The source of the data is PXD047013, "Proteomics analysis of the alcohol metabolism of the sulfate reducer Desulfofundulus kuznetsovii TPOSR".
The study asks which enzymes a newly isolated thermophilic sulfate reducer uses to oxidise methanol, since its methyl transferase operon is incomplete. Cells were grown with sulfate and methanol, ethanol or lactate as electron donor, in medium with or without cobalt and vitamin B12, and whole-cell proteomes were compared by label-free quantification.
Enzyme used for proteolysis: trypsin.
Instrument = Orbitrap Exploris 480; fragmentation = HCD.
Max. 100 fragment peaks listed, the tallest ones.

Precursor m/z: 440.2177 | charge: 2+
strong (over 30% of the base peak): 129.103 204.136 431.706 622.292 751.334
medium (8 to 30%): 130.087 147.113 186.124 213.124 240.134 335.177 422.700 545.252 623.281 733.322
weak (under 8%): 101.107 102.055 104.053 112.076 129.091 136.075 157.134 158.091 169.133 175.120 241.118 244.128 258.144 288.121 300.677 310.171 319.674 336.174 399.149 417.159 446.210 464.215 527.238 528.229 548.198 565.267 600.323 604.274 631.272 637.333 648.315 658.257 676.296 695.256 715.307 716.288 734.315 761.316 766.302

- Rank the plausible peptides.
  KEGTEMGK
Certainty: very strong
Could also be: nothing close

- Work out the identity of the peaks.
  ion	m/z
y1-H2O	129.103
y7	751.334
y6	622.292
precursor-NH3 2+	431.706
y2	204.136
b7	733.322
y3	335.177
y1	147.113
y1-NH3	130.087
b5	545.252
b2-H2O	240.134
y2-H2O	186.124
b5-NH3	528.229
y7-NH3	734.315
imm M	104.053
a1	101.107
y4	464.215
y6-H2O	604.274
b2	258.144
b2-NH3	241.118
b7-H2O	715.307
b6	676.296
internal-EGT	288.121
y5	565.267
y4-H2O	446.210
b5-H2O	527.238
b7-NH3	716.288
imm E	102.055

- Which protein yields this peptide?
  Adenylate kinase (adk, A0A6N7IUR6, Desulfofundulus thermobenzoicus), residues 40 to 47; the same sequence is also encoded elsewhere (other genes: 1).